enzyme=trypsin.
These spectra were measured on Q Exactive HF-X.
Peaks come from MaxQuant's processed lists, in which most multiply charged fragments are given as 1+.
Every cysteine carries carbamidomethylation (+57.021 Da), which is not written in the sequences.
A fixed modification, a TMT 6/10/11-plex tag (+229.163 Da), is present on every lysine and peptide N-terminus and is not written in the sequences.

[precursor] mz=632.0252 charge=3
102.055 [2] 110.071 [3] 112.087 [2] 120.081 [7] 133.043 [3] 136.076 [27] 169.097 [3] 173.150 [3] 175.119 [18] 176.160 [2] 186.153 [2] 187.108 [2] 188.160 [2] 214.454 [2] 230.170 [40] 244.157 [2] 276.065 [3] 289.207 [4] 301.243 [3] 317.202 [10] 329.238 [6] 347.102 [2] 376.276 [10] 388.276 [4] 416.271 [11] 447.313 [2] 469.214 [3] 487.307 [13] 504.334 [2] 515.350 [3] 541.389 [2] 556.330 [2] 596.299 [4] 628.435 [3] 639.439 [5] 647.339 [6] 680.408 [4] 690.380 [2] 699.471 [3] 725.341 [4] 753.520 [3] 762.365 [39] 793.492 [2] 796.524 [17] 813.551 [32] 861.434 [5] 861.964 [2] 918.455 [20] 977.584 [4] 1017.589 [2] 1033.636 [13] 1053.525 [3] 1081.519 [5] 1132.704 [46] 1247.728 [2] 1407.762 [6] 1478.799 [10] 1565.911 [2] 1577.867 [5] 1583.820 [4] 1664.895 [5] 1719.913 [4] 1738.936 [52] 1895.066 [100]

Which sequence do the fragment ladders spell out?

The precursor at m/z 632.0252, charge 3+, has a neutral mass of 1893.054 Da.

With water plus a proton (19.018) as the starting point, the y ladder from the C-terminus reads:
y1 175.119: +156.101 = R
y(n) 813.551: +638.432 = a stretch that the mass alone does not identify
y(n) 1033.636: +220.085 = a gap consistent with G + Y
y(n) 1132.704: +99.068 = V
y(n) 1247.728: +115.024 = D
y(n) 1407.762: +160.034 = C(+57.02)
y(n) 1478.799: +71.037 = A
y(n) 1577.867: +99.068 = V
Remaining mass between the last y ion and MH+: 316.19 = S with the terminal +229.16

b ladder from the N-terminus, baseline proton = 1.007:
b1 317.202: +316.195 = S with the terminal +229.16
b2 416.271: +99.069 = V
b3 487.307: +71.036 = A
b4 647.339: +160.032 = C(+57.02)
b5 762.365: +115.026 = D
b6 861.434: +99.069 = V
b7 918.455: +57.021 = G
b8 1081.519: +163.064 = Y

These steps get as far as SVACDVGY(638.432 Da)R, leaving the gaps open.

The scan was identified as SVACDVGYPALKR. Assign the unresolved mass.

The gap of 638.432 is PALK[TMT6plex], calculated 638.432.
Its calculated mass is 1893.055 Da, and the precursor gives 1893.054.

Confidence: almost certain
Fragment matches: imm(R-NH3) 112.087 | imm(C(cam)) 133.043 | imm(Y) 136.076 | int PA 169.097 | y1 175.119 | cleaved tag 230.170 | int CD 276.065 | a1 289.207 | b1 317.202 | int ACD 347.102 | a2 388.276 | b2 416.271 | b3 487.307 | y2-NH3 515.350 | y3-NH3 628.435 | int PALK 639.439 | b4 647.339 | y4-NH3 699.471 | b5 762.365 | y5-NH3 796.524 | y5 813.551 | b6 861.434 | b7 918.455 | y7 1033.636 | a8 1053.525 | b8 1081.519 | y8 1132.704 | y9 1247.728 | y10 1407.762 | y11 1478.799 | y12 1577.867